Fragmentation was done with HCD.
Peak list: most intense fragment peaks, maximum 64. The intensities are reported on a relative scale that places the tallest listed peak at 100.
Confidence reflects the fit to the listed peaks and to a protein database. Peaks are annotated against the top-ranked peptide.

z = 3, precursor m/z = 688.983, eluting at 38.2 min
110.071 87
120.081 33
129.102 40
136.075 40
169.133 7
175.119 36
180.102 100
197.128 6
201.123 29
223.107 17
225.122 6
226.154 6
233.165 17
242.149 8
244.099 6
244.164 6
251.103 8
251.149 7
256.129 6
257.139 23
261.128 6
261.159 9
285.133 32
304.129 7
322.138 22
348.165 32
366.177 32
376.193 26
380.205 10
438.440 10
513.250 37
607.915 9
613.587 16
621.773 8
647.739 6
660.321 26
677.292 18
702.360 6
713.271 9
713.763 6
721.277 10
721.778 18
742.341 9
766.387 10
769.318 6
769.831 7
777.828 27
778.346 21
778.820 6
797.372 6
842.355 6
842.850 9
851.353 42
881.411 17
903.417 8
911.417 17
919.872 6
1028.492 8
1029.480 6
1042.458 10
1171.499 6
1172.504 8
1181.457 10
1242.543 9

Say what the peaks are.
110.071 imm(H) | 120.081 imm(F) | 136.075 imm(Y) | 175.119 y1 | 197.128 b2-CH4SO | 261.128 b2 | 304.129 internal-SYA-H2O | 322.138 internal-SYA | 348.165 b3 | 376.193 y3 | 513.250 y4 | 621.773 y10++ | 660.321 y5 | 677.292 y11-NH3++ | 742.341 y12++ | 797.372 y6 | 911.417 y7 | 1042.458 y8 | 1171.499 y9 | 1172.504 y9 isotope | 1242.543 y10

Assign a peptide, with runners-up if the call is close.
{"IM[Oxidation]SYALQAEMNHFHSNR": "confident"}

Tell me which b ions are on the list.
b2 and b3.